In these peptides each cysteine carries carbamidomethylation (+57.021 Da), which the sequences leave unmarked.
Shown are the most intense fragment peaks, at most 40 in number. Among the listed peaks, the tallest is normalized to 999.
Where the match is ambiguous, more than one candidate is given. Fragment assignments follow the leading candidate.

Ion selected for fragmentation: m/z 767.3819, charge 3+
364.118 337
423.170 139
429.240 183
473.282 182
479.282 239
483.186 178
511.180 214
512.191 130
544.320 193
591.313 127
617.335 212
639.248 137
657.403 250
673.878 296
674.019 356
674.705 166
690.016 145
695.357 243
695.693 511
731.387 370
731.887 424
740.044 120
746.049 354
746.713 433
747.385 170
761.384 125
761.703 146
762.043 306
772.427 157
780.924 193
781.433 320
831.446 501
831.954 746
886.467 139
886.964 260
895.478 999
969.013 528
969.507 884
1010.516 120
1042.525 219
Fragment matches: 364.118 b3 | 423.170 internal M(ox)FQ | 473.282 y4 | 479.282 y9^2 | 511.180 b4 | 544.320 y5 | 617.335 y11^2 | 639.248 b5 | 657.403 y6 | 673.878 y12^2 | 695.357 y18^3 | 695.693 y18^3 13C | 731.387 y13^2 | 731.887 y13^2 13C | 746.049 precursor-CH4SO^3 | 761.384 precursor-H2O^3 | 761.703 precursor-NH3^3 | 762.043 precursor-NH3^3 13C | 772.427 y7 | 780.924 y14^2 | 831.446 y15^2 | 831.954 y15^2 13C | 886.467 y16-H2O^2 | 886.964 y16-NH3^2 | 895.478 y16^2 | 969.013 y17^2 | 969.507 y17^2 13C | 1042.525 y18^2
Suggested sequence: TDM(ox)FQTVDLFEGKDLAAVQR
Chance of being right: 99%
Runners-up: none in contention
Chemical formula: C100H158N26O34S
Precursor mass error: +3.7 ppm
Bonds covered: 13 of 19
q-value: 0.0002
Measured neutral mass: 2299.124 Da

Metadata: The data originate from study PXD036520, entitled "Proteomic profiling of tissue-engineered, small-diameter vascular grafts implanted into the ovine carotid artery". The sample was taken from Ovis aries. Digestion enzyme: trypsin. Tandem mass spectra were obtained on timsTOF Pro.